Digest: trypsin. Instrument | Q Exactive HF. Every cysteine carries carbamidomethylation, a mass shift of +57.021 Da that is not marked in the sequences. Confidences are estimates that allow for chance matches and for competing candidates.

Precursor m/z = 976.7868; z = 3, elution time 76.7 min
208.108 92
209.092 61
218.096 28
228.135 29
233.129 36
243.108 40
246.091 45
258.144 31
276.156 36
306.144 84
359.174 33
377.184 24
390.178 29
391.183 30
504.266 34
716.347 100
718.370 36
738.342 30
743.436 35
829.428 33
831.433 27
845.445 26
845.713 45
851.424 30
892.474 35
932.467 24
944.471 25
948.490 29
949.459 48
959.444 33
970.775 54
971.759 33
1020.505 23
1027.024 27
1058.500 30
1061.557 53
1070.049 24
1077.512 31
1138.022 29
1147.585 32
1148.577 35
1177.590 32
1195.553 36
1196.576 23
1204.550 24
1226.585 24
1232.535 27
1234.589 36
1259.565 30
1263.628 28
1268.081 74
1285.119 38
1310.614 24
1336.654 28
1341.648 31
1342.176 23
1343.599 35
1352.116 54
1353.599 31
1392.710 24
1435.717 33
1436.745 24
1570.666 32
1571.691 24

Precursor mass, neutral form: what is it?
With 1.00728 as the proton mass, (m/z − 1.00728) × 3 = 2927.339 Da.

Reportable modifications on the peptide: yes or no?
None.

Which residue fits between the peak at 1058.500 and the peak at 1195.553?
Taking the difference yields 137.053, in agreement with histidine (H), residue mass 137.059.

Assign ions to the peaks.
276.16 (y2 +EK), 391.18 (y3 +D), 504.27 (y4 +L), 716.35 (y6 +PD), 829.43 (y7 +L), 944.47 (y8 +D), 1058.50 (y9 +N), 1195.55 (y10 +H), 1570.67 (y13 +MED), 1138.02 (y19^2), 1268.08 (y21^2 +PY), 1352.12 (y23^2 +PA), 258.14 (y2-H2O), 1259.57 (y21-NH3^2), 1343.60 (y23-NH3^2), 208.11 (b2-H2O), 209.09 (b2-NH3), 306.14 (b3-NH3), 377.18 (b4-NH3), 1341.65 (b12-NH3), 970.78 (precursor-H2O^3)

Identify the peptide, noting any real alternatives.
1) QPPAPYNTTQFLMEDHNDLPDLDEK | 99%

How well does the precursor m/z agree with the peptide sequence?
A theoretical m/z of 976.7834 puts the error at +3.5 ppm.